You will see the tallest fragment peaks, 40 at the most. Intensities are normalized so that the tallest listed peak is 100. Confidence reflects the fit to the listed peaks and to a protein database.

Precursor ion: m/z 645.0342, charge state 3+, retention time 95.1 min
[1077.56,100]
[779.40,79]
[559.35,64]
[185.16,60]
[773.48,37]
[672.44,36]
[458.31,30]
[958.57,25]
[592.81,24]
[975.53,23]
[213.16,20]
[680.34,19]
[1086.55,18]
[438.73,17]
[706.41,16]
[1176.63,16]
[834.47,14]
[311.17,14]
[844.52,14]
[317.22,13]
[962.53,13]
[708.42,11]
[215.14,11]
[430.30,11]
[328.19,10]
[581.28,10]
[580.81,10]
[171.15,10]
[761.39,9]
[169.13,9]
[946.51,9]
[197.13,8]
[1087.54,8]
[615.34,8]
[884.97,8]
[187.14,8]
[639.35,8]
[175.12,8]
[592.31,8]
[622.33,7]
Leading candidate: VVTGHGEVPVNATLTGIIR
Probability: 99%
Formula: C85H145N25O26
Precursor mass error: +0.8 ppm
Matched intensity: 54%
Bonds covered: 10 of 18
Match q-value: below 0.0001
Protein's organism: [Clostridium] asparagiforme
Measured neutral mass: 1932.081 Da
Peak assignments: 169.13 [VP-CO internal], 171.15 [a(2)+], 175.12 [y(1)+], 187.14 [TL-CO internal], 197.13 [VP internal], 215.14 [TL internal], 311.17 [PVN internal], 438.73 [b(9)++], 458.31 [y(4)+], 559.35 [y(5)+], 580.81 [b(12)++], 622.33 [b(13)-H2O++], 639.35 [p-NH3+++], 672.44 [y(6)+], 680.34 [b(7)+], 761.39 [b(8)-H2O+], 773.48 [y(7)+], 779.40 [b(8)+], 844.52 [y(8)+], 958.57 [y(9)+], 975.53 [b(10)+]
Probable second peptide in the scan: IVDQQFEIGLK (2+), giving 213.16 [b(2)+], 317.22 [y(3)+], 328.19 [b(3)+], 430.30 [y(4)+], 706.41 [y(6)+], 834.47 [y(7)+], 962.53 [y(8)+], 1077.56 [y(9)+], 1176.63 [y(10)+]

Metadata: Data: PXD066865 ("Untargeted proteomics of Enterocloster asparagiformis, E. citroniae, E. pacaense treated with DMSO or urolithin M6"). Conditions of this sample: material: cell lysate; treatment: vehicle (DMSO); time: 4 h. Protease used: trypsin. The instrument was Orbitrap Fusion.